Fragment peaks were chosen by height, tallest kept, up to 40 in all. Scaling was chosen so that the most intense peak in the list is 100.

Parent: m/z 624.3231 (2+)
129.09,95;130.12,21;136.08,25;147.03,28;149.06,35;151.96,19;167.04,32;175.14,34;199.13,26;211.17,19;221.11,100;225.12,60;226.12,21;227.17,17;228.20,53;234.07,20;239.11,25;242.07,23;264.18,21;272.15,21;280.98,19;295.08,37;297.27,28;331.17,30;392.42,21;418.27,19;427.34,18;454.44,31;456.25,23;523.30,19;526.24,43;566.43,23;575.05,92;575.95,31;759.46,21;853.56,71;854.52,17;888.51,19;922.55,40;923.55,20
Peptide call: VKS[Phospho]PPQISPSK
Probability correct: 99%
PTMs: phosphorylation on S3
Cleavages seen: 6 of 10
Residues the ladder does not order: V1-K2, P4-I7
Assignments: 129.09 y1-H2O; 147.03 y1; 211.17 b2-NH3; 228.20 b2; 234.07 y2; 297.27 b3-H3PO4; 331.17 y3; 418.27 y4; 427.34 y8++; 853.56 y8; 854.52 y8 isotope; 922.55 y9-H3PO4; 923.55 y9-H3PO4 isotope

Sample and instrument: organism=Mus musculus. The instrument was Orbitrap Fusion Lumos. Fragments were measured at unit resolution, so match them within 0.5 m/z.